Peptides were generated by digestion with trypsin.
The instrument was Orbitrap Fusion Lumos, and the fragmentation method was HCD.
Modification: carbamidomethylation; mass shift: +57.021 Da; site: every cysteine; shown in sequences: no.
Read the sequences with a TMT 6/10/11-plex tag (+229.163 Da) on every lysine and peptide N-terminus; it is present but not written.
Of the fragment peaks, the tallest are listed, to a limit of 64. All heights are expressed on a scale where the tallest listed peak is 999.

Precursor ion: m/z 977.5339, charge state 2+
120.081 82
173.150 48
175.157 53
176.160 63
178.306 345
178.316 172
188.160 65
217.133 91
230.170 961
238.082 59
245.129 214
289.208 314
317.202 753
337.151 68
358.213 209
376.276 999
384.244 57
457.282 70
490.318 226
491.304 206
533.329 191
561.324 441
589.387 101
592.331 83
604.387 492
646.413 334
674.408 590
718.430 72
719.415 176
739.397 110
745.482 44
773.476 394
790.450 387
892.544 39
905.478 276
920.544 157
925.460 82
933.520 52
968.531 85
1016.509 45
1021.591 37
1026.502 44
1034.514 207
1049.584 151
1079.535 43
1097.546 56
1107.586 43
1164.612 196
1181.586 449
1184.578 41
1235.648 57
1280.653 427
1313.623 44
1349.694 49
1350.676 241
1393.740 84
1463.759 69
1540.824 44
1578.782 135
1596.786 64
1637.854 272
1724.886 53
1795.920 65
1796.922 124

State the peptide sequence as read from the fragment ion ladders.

Precursor: m/z 977.5339; charge: 2+; neutral mass: 1953.053 Da.

y ions: C-terminus first, starting mass water plus a proton (19.018):
y1 376.276: +357.258 = K(+229.16)
y2 491.304: +115.028 = D
y3 604.387: +113.083 = L/I
y4 719.415: +115.028 = D
y5 790.450: +71.035 = A
y6 905.478: +115.028 = D
y7 1034.514: +129.036 = E
y8 1181.586: +147.072 = F
y9 1280.653: +99.067 = V
y10 1393.740: +113.087 = L/I
y12 1637.854: +244.114 = possibly F + P, or L/I + M (order not shown)
MH+ exceeds the last y ion by 316.21, corresponding to S with the terminal +229.16

b ladder from the N-terminus, baseline proton = 1.007:
b1 317.202: +316.195 = S with the terminal +229.16
b3 561.324: +244.122 = possibly F + P, or L/I + M (order not shown)
b4 674.408: +113.084 = L/I
b5 773.476: +99.068 = V
b6 920.544: +147.068 = F
b7 1049.584: +129.040 = E
b8 1164.612: +115.028 = D
b9 1235.648: +71.036 = A
b10 1350.676: +115.028 = D
b11 1463.759: +113.083 = L/I
b12 1578.782: +115.023 = D
Last b ion to whole peptide (MH+, less water): 357.27 = K(+229.16)

Partial sequence: S(244.122 Da)LVFEDADLDK. Any L could be I.

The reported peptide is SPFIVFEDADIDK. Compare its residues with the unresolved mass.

The gap of 244.122 is PF, calculated 244.121.
Peptide mass: 1953.050 Da (calculated).

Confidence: secure
Peak annotations:
120.08 → F immonium
217.13 → internal-PF-CO
230.17 → whole tag
245.13 → internal-PF
289.21 → a1
317.20 → b1
358.21 → internal-PFI
376.28 → y1
457.28 → internal-PFIV
491.30 → y2
533.33 → a3
561.32 → b3
604.39 → y3
646.41 → a4
674.41 → b4
719.42 → y4
745.48 → a5
773.48 → b5
790.45 → y5
892.54 → a6
905.48 → y6
920.54 → b6
968.53 → parent-H2O++
1016.51 → y7-H2O
1021.59 → a7
1034.51 → y7
1049.58 → b7
1164.61 → b8
1181.59 → y8
1235.65 → b9
1280.65 → y9
1350.68 → b10
1393.74 → y10
1463.76 → b11
1578.78 → b12
1637.85 → y12